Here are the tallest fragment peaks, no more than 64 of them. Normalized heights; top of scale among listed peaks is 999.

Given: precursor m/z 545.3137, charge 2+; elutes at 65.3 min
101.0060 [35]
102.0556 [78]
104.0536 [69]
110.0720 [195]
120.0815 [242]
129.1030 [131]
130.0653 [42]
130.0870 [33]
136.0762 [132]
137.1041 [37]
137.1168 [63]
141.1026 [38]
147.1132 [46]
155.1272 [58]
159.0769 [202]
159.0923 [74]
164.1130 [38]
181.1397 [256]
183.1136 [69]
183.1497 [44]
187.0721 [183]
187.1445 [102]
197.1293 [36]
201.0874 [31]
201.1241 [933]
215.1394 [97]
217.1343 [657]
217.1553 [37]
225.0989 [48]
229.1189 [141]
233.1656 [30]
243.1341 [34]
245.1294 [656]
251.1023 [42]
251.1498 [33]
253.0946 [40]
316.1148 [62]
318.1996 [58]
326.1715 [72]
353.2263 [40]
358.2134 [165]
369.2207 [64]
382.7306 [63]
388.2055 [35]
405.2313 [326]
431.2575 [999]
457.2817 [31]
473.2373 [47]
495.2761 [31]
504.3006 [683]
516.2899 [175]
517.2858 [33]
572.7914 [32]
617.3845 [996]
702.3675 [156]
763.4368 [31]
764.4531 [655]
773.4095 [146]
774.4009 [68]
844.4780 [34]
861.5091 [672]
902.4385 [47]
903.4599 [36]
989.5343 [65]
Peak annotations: 181.1397 [y1], 318.1996 [y2], 405.2313 [y3], 504.3006 [y4], 617.3845 [y5], 764.4531 [y6], 382.7306 [y6^2], 861.5091 [y7], 431.2575 [y7^2], 229.1189 [b2], 326.1715 [b3], 473.2373 [b4], 164.1130 [y1-NH3], 388.2055 [y3-NH3], 844.4780 [y7-NH3], 201.1241 [a2], 217.1343 [int PF-CO], 225.0989 [int SH], 245.1294 [int PF], 358.2134 [int LPF], 457.2817 [int PFIV], 110.0720 [Imm-H], 120.0815 [Imm-F]
Sequence: DLPFIVSHR(+6) - 99%
Modifications: a heavy SILAC label on R9
Molecular formula: C44[13C]6H78N14O13
Matched intensity: 74%
Bond coverage: 7 of 8
Source protein: Tripeptidyl-peptidase 2 (TPP2, P29144)
Protein positions: 905-913
Measured neutral mass: 1088.613 Da

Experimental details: Sample source (organism): Homo sapiens. Experimental condition: strain: SNU-16; material: cells; health: stomach cancer; fraction: fraction 6. The protease used was trypsin. Mass spectrometer Q Exactive, fragmentation HCD.